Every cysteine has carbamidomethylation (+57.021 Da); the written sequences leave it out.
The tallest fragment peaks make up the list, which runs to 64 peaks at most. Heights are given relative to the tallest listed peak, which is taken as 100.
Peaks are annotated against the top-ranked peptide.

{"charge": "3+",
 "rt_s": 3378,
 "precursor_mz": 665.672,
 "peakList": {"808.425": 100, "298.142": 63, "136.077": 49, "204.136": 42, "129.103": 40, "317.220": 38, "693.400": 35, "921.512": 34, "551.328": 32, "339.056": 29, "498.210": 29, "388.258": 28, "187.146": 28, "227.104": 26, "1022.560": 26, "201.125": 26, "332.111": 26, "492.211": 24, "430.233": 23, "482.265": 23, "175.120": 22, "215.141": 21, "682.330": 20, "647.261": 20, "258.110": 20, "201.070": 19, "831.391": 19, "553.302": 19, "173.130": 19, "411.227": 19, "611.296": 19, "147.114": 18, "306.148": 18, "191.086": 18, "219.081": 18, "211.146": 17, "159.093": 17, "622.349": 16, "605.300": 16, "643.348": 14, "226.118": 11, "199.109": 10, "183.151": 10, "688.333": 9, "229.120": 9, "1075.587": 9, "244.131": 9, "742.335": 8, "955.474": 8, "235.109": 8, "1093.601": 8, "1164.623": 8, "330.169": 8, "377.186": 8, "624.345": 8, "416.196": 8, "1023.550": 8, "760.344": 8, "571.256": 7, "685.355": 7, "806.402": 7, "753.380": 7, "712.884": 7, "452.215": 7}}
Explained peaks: y1 +K (147.114); y2 +G (204.136); y3 +L (317.220); y4 +A (388.258); y5 +Y (551.328); y7 +AA (693.400); y8 +N[Deamidated] (808.425); y9 +I (921.512); y10 +T (1022.560); y11 +A (1093.601); y12 +A (1164.623); b2 +MS (219.081); b6 (647.261); b7 +L (760.344); y1-H2O (129.103); y11-H2O (1075.587); b2-H2O (201.070); b3-H2O (332.111); b7-H2O (742.335); a2 (191.086); internal TI-CO (187.146); internal PE-CO (199.109); internal IN[Deamidated]-CO (201.125); internal TI (215.141); internal AAT-H2O (226.118); internal PE (227.104); internal IN[Deamidated] (229.120); internal AY (235.109); internal AAT (244.131); internal N[Deamidated]AA (258.110); internal PEA (298.142); internal AAY (306.148); internal TIN[Deamidated] (330.169); internal AAYA (377.186); internal PEAL (411.227); internal PEALA (482.265); internal PEALAA (553.302); Imm-Y (136.077)
Proposed sequence: MSMPEALAAATIN[Deamidated]AAYALGK
Certainty: confident
Monoisotopic mass: 1993.9853 Da; Matched intensity: 71%; Backbone bonds with an ion: 14 of 19; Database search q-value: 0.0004; Neutral mass: 1993.994 Da; Order taken from the database: M1-S2, M3-A6

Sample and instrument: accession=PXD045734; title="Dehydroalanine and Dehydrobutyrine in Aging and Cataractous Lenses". The biological source of the sample is Homo sapiens. Recorded for this sample: material: lens fiber cells; extract: urea-insoluble fraction. Protease for the digest: trypsin. Instrument used: Q Exactive. Fragmentation used: HCD.